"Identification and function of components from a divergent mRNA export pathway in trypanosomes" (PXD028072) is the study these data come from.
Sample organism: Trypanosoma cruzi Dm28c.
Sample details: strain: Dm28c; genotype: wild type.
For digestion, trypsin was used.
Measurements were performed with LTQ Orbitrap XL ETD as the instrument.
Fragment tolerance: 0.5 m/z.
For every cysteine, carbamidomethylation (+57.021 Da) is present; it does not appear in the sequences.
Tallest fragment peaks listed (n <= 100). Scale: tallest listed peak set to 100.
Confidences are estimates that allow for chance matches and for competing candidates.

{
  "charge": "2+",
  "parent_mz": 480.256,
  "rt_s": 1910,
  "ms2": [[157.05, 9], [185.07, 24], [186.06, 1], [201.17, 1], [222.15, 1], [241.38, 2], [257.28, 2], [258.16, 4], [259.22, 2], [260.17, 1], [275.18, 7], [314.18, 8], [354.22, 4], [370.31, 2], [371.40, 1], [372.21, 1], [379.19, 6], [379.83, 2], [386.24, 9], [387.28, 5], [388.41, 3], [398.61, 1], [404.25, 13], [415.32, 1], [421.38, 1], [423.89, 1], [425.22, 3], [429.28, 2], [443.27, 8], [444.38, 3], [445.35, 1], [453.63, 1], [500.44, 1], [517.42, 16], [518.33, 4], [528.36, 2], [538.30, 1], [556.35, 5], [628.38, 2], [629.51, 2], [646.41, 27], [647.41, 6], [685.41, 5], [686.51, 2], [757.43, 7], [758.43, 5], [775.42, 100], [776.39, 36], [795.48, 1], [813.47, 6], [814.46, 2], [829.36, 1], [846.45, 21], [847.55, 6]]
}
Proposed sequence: LAEELEQK (0.99)
Modifications: none
Explained intensity: 85%
Cleavages seen: 7 of 7
Neutral mass: 958.497 Da
Stretches of unproven order: none
Peaks accounted for: y6 775.42; y6 13C 776.39; y5 646.41; b2 185.07; y7 846.45; y4 517.42; y3 404.25; a2 157.05; y3-H2O 386.24; b4 443.27; b3 314.18; y2 275.18; y6-H2O 757.43; y7 13C 847.55; y5 13C 647.41; b7 813.47; b6 685.41; b5 556.35; y4 13C 518.33; y2-NH3 258.16; b4-H2O 425.22; y2-H2O 257.28; a5 528.36; b7 13C 814.46; b6 13C 686.51